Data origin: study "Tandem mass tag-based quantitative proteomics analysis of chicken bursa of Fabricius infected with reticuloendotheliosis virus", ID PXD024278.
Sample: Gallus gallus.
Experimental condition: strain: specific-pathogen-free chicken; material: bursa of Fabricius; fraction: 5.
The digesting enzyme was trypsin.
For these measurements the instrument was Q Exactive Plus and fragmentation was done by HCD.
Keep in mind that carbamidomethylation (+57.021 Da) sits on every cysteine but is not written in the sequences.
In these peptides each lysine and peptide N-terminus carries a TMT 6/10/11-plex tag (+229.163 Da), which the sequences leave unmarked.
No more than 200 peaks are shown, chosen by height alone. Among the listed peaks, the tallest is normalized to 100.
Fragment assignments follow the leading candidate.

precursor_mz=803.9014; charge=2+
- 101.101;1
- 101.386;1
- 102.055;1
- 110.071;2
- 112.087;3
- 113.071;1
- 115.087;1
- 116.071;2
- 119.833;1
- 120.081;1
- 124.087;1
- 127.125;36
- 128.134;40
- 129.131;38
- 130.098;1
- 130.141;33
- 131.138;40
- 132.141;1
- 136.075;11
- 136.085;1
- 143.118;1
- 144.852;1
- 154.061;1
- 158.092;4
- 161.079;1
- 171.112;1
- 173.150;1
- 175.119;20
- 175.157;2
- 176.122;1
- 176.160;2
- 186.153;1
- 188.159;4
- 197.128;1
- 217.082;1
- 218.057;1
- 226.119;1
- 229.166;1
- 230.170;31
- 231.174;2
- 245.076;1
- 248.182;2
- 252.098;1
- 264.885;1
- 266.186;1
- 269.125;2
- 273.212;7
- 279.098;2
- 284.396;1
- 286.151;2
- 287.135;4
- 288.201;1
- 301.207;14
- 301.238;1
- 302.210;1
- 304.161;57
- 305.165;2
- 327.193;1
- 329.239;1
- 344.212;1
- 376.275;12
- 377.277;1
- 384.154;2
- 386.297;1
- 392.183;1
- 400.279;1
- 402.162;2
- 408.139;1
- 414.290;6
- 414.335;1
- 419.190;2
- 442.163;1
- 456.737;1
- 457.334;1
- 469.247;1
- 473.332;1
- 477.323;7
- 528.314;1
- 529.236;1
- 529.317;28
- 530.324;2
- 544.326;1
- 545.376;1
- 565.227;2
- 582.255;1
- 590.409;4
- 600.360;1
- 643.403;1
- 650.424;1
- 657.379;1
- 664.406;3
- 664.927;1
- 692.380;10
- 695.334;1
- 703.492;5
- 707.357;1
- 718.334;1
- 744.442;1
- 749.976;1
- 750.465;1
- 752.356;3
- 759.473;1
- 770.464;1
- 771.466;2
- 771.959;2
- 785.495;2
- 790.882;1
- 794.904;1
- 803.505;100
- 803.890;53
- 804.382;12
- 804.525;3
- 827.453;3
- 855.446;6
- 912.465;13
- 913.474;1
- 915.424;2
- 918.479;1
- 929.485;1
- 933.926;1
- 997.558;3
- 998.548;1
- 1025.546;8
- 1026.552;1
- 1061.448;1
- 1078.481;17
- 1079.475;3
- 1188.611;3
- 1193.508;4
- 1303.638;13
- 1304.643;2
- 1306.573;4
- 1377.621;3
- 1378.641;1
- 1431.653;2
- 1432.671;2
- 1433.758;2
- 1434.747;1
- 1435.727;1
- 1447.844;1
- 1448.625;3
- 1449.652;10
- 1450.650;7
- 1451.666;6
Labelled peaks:
| m/z | ion |
|---|---|
| 175.119 | y1 |
| 304.161 | y2 |
| 419.190 | y3 |
| 582.255 | y4 |
| 695.334 | y5 |
| 752.356 | y6 |
| 915.424 | y7 |
| 1078.481 | y8 |
| 1193.508 | y9 |
| 301.207 | b1 |
| 414.290 | b2 |
| 529.317 | b3 |
| 692.380 | b4 |
| 855.446 | b5 |
| 912.465 | b6 |
| 1025.546 | b7 |
| 1188.611 | b8 |
| 1303.638 | b9 |
| 1432.671 | b10 |
| 158.092 | y1-NH3 |
| 286.151 | y2-H2O |
| 287.135 | y2-NH3 |
| 402.162 | y3-NH3 |
| 565.227 | y4-NH3 |
| 1061.448 | y8-NH3 |
| 273.212 | a1 |
| 386.297 | a2 |
| 827.453 | a5 |
| 997.558 | a7 |
| 143.118 | internal GL-CO |
| 171.112 | internal GL |
| 217.082 | internal DE-CO |
| 245.076 | internal DE |
| 279.098 | internal DY |
| 384.154 | internal YYG |
| 392.183 | internal LDY |
| 408.139 | internal YDE |
| 442.163 | internal DYY |
| 102.055 | imm E |
| 112.087 | imm R-NH3 |
| 136.075 | imm Y |
| 230.170 | intact tag |
| 127.125 | tag reporter |
| 128.134 | tag reporter |
| 129.131 | tag reporter |
| 130.141 | tag reporter |
| 131.138 | tag reporter |
| 132.141 | tag reporter isotope |
| 176.122 | y1 isotope |
| 231.174 | intact tag isotope |
| 302.210 | b1 isotope |
| 305.165 | y2 isotope |
| 530.324 | b3 isotope |
| 913.474 | b6 isotope |
| 1026.552 | b7 isotope |
| 1079.475 | y8 isotope |
| 1304.643 | b9 isotope |
Best hit: ALDYYGLYDER
Match probability: 99%
Chemical formula: C71[13C]4H108N15[15N]O23 | Monoisotopic mass: 1605.7878 Da | Precursor error: +0.3 ppm | Explained intensity: 61% | Backbone bonds with an ion: 10 of 10 | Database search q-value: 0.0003 | From protein: Putative RNA-binding protein 15B (RBM15B, A0A8V1A818) | Protein positions: 334-344 | Precursor neutral mass: 1605.788 Da | Residues the ladder does not order: none